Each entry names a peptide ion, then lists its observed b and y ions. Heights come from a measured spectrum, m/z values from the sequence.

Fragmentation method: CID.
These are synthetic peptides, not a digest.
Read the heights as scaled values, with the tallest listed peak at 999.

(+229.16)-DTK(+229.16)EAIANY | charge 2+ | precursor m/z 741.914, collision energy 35
- 296.124; 10 (y_2)
- 345.197; 60 (b_1)
- 466.776; 180 (b_4 2+)
- 502.295; 320 (b_5 2+)
- 558.837; 390 (b_6 2+)
- 594.355; 450 (b_7 2+)
- 651.377; 999 (b_8 2+)
- 803.503; 10 (b_3)
- 932.545; 30 (b_4)
- 1003.582; 40 (b_5)
- 1037.583; 10 (y_7)
- 1116.667; 50 (b_6)
- 1138.631; 80 (y_8)
- 1187.704; 30 (b_7)

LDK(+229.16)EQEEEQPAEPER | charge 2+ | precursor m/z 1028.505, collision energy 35
- 401.214; 110 (y_3)
- 530.257; 20 (y_4)
- 615.806; 10 (b_8 2+)
- 698.347; 120 (y_6)
- 715.419; 30 (b_4)
- 826.405; 90 (y_7)
- 828.402; 10 (b_12 2+)
- 843.477; 30 (b_5)
- 876.928; 10 (b_13 2+)
- 914.450; 999 (y_13 2+)
- 941.449; 30 (b_14 2+)
- 955.448; 70 (y_8)
- 972.520; 70 (b_6)
- 1084.491; 40 (y_9)
- 1101.562; 60 (b_7)
- 1213.533; 30 (y_10)
- 1230.605; 120 (b_8)
- 1341.592; 40 (y_11)
- 1358.664; 140 (b_9)
- 1470.634; 10 (y_12)
- 1655.796; 90 (b_12)
- 1881.891; 30 (b_14)

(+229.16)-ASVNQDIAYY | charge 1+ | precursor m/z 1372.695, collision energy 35
- 388.239; 10 (b_2)
- 487.308; 50 (b_3)
- 601.351; 70 (b_4)
- 729.409; 100 (b_5)
- 772.351; 10 (y_6)
- 844.436; 999 (b_6)
- 957.520; 539 (b_7)
- 1028.557; 849 (b_8)
- 1191.621; 829 (b_9)

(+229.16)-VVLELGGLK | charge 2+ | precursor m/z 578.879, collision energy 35
- 244.166; 33 (y_5 2+)
- 260.197; 65 (y_2)
- 317.218; 98 (y_3)
- 329.239; 180 (b_1)
- 365.229; 49 (y_7 2+)
- 374.240; 164 (y_4)
- 414.763; 197 (y_8 2+)
- 428.307; 147 (b_2)
- 487.324; 639 (y_5)
- 541.391; 311 (b_3)
- 616.366; 115 (y_6)
- 670.434; 999 (b_4)
- 729.451; 115 (y_7)
- 783.518; 262 (b_5)
- 828.519; 213 (y_8)
- 840.539; 262 (b_6)
- 897.561; 786 (b_7)
- 1010.645; 442 (b_8)

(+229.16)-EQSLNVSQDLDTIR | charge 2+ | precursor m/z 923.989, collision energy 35
- 288.203; 20 (y_2)
- 359.213; 150 (b_1)
- 389.251; 589 (y_3)
- 487.271; 200 (b_2)
- 504.278; 60 (y_4)
- 574.303; 180 (b_3)
- 617.362; 979 (y_5)
- 687.387; 230 (b_4)
- 732.389; 100 (y_6)
- 801.430; 440 (b_5)
- 860.447; 60 (y_7)
- 900.499; 549 (b_6)
- 947.479; 370 (y_8)
- 987.531; 120 (b_7)
- 1046.548; 160 (y_9)
- 1115.589; 100 (b_8)
- 1160.591; 300 (y_10)
- 1230.616; 999 (b_9)
- 1273.675; 150 (y_11)
- 1343.700; 130 (b_10)
- 1360.707; 230 (y_12)
- 1458.727; 669 (b_11)
- 1488.765; 170 (y_13)
- 1559.775; 60 (b_12)
- 1672.859; 110 (b_13)

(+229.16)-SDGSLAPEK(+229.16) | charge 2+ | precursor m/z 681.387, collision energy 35
- 317.202; 70 (b_1)
- 376.276; 390 (y_1)
- 432.229; 629 (b_2)
- 489.251; 60 (b_3)
- 505.318; 50 (y_2)
- 576.283; 240 (b_4)
- 602.371; 999 (y_3)
- 689.367; 240 (b_5)
- 760.404; 749 (b_6)
- 786.492; 120 (y_5)
- 857.457; 20 (b_7)
- 873.524; 70 (y_6)
- 930.546; 649 (y_7)
- 986.499; 240 (b_8)
- 1045.573; 80 (y_8)

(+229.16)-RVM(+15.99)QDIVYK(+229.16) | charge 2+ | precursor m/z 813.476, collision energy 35
- 376.276; 160 (y_1)
- 386.271; 60 (b_1)
- 485.340; 20 (b_2)
- 539.339; 240 (y_2)
- 544.310; 10 (b_7 2+)
- 625.842; 40 (b_8 2+)
- 632.375; 20 (b_3)
- 638.407; 100 (y_3)
- 751.492; 999 (y_4)
- 760.434; 130 (b_4)
- 866.518; 70 (y_5)
- 875.461; 460 (b_5)
- 988.545; 30 (b_6)
- 994.577; 20 (y_6)
- 1087.613; 110 (b_7)
- 1141.612; 10 (y_7)
- 1240.681; 30 (y_8)
- 1250.677; 100 (b_8)

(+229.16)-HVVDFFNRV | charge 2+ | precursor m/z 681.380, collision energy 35
- 274.187; 30 (y_2)
- 340.700; 90 (b_4 2+)
- 367.229; 989 (b_1)
- 388.230; 60 (y_3)
- 399.201; 10 (y_6 2+)
- 414.234; 60 (b_5 2+)
- 466.298; 919 (b_2)
- 487.768; 70 (b_6 2+)
- 535.299; 80 (y_4)
- 544.790; 60 (b_7 2+)
- 565.366; 999 (b_3)
- 622.841; 779 (b_8 2+)
- 682.367; 10 (y_5)
- 797.394; 320 (y_6)
- 827.461; 210 (b_5)
- 896.462; 689 (y_7)
- 974.530; 180 (b_6)
- 995.531; 699 (y_8)
- 1088.573; 100 (b_7)